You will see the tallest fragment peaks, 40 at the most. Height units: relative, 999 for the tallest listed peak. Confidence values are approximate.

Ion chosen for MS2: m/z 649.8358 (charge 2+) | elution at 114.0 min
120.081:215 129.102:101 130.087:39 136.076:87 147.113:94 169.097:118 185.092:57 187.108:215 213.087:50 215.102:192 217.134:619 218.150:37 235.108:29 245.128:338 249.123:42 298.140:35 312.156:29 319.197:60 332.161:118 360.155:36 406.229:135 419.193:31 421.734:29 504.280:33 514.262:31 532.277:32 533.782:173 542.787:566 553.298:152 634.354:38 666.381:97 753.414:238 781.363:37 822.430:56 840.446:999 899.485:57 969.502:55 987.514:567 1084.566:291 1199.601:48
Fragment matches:
  147.113 y1
  218.150 y2
  319.197 y3
  406.229 y4
  553.298 y5
  666.381 y6
  753.414 y7
  840.446 y8
  987.514 y9
  1084.566 y10
  542.787 y10 2+
  1199.601 y11
  215.102 b2
  312.156 b3
  129.102 y1-H2O
  130.087 y1-NH3
  822.430 y8-H2O
  969.502 y9-H2O
  533.782 y10-H2O 2+
  187.108 a2
  185.092 internal-DP-CO
  213.087 internal-DP
  217.134 internal-PF-CO
  235.108 internal-FS
  245.128 internal-PF
  332.161 internal-PFS
  360.155 internal-DPF
  419.193 internal-PFSS
  532.277 internal-PFSSL
  120.081 Imm-F
Peptide candidates:
1) VDPFSSLFSTAK, probability 0.99
Modifications: none
Formula: C60H91N13O19
Calculated mass: 1297.6554 Da
Matched intensity: 92%
Bonds covered: 11 of 11
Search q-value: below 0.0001
Measured neutral mass: 1297.657 Da

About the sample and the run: Cleaved with trypsin. These are HCD spectra.